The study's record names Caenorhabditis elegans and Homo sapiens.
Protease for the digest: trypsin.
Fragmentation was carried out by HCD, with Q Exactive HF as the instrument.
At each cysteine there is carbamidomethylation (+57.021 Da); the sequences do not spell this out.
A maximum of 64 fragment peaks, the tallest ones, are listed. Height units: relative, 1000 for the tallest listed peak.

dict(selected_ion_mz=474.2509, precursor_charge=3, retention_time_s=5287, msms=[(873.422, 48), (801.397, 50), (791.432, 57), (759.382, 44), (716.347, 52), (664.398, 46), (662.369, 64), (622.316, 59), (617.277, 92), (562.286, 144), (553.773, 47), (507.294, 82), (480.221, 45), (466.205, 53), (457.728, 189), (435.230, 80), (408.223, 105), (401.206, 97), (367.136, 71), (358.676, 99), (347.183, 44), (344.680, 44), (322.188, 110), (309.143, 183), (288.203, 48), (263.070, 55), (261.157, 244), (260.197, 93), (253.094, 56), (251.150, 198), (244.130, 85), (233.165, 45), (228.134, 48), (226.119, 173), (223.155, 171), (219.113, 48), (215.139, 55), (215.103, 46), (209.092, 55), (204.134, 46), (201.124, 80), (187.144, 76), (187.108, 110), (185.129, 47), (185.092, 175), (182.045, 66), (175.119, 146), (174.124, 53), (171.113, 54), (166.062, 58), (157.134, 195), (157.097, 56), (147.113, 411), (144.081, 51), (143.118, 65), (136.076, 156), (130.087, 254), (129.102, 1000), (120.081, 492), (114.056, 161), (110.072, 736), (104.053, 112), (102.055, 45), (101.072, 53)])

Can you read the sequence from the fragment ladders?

A precursor at m/z 474.2509 with charge 3+ means a neutral mass of 1419.731 Da.

y ladder, starting at 19.018 for water plus a proton, read from the C-terminus:
y1 147.113: +128.095 = K
y2 261.157: +114.044 = N
y3 408.223: +147.066 = F
y4 507.294: +99.071 = V
y5 622.316: +115.022 = D
y6 759.382: +137.066 = H
y7 873.422: +114.040 = N
Step from the final y ion to the whole peptide (MH+): 547.32 = a gap (residues unknown)

b series, read from the N-terminus, beginning at a proton (1.007):
b1 114.056: +113.049 = A with the terminal +42.01
b2 185.092: +71.036 = A
b4 435.230: +250.138 = a gap (could be H + L/I, in either order)
b6 662.369: +227.139 = a gap (could be A + R, or L/I + N, or Q + V, in either order)

Joining the ladders at b 435.230 and y 873.422: 113.09 = L/I

These steps get as far as [Acetyl]-AA<gap 250.138>LNHDVFNK, leaving the gaps open. Read L as L or I.

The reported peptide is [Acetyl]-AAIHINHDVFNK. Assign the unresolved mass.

250.138: IH, 250.143 by calculation
Whole peptide: calculated 1419.726 Da, measured 1419.731.

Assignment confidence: 0.99
Ion assignments: 110.072 is Imm-H, 114.056 is b1, 120.081 is Imm-F, 129.102 is y1-H2O, 130.087 is y1-NH3, 147.113 is y1, 157.097 is a2, 157.134 is int. AI-CO, 185.092 is b2, 185.129 is int. AI, 187.108 is int. DV-CO, 215.103 is int. DV, 223.155 is int. IH-CO, 228.134 is int. IN, 244.130 is y2-NH3, 251.150 is int. IH, 253.094 is int. HD, 261.157 is y2, 322.188 is int. AIH, 367.136 is int. NHD, 408.223 is y3, 435.230 is b4, 457.728 is b8^2+, 466.205 is int. NHDV, 480.221 is int. INHD, 507.294 is y4, 553.773 is y9-NH3^2+, 562.286 is y9^2+, 622.316 is y5, 662.369 is b6, 759.382 is y6, 873.422 is y7